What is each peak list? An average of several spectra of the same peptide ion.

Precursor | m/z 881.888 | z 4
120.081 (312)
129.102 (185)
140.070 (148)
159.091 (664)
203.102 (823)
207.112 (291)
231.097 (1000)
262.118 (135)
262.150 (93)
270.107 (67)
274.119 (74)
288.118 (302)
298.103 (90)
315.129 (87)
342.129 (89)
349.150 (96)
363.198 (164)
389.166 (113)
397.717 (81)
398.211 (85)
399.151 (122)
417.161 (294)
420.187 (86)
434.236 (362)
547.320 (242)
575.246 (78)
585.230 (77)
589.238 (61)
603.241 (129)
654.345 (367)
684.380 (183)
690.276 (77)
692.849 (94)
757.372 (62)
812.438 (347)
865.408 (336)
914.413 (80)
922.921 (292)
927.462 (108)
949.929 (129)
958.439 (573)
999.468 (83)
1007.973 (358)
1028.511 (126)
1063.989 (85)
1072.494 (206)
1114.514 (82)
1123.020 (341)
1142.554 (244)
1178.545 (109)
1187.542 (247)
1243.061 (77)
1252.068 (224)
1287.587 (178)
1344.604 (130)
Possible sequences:
1) TEGEWSFNAEETEVADSEENKNTDQHLATSR - 0.99
Modified residues: none
Formula: C145H218N42O61
Matched intensity: 89%
Backbone bonds with an ion: 26 of 30
From protein: Type I restriction enzyme EcoKI methylase subunit (hsdM, P08957)
Species: Escherichia coli
Order taken from the database: T1-E2, S17-E18, N20-K21, S30-R31
Peak assignments: 262.15 -> y2 | 363.20 -> y3 | 434.24 -> y4 | 547.32 -> y5 | 684.38 -> y6 | 812.44 -> y7 | 927.46 -> y8 | 1028.51 -> y9 | 1142.55 -> y10 | 692.85 -> y12 2+ | 757.37 -> y13 2+ | 865.41 -> y15 2+ | 922.92 -> y16 2+ | 958.44 -> y17 2+ | 1007.97 -> y18 2+ | 1072.49 -> y19 2+ | 1123.02 -> y20 2+ | 1187.54 -> y21 2+ | 1252.07 -> y22 2+ | 1287.59 -> y23 2+ | 1344.60 -> y24 2+ | 231.10 -> b2 | 288.12 -> b3 | 417.16 -> b4 | 603.24 -> b5 | 690.28 -> b6 | 397.72 -> y7-H2O 2+ | 398.21 -> y7-NH3 2+ | 914.41 -> y16-NH3 2+ | 949.93 -> y17-NH3 2+ | 999.47 -> y18-NH3 2+ | 1063.99 -> y19-NH3 2+ | 1114.51 -> y20-NH3 2+ | 1178.55 -> y21-H2O 2+ | 1243.06 -> y22-H2O 2+ | 270.11 -> b3-H2O | 399.15 -> b4-H2O | 585.23 -> b5-H2O | 203.10 -> a2 | 389.17 -> a4 | 575.25 -> a5 | 262.12 -> FN internal | 274.12 -> WS internal | 315.13 -> NAE internal | 349.15 -> SFN internal | 420.19 -> SFNA internal | 120.08 -> immonium F | 159.09 -> immonium W

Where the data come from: The biological material was derived from Escherichia coli. MS/MS fragmentation: HCD.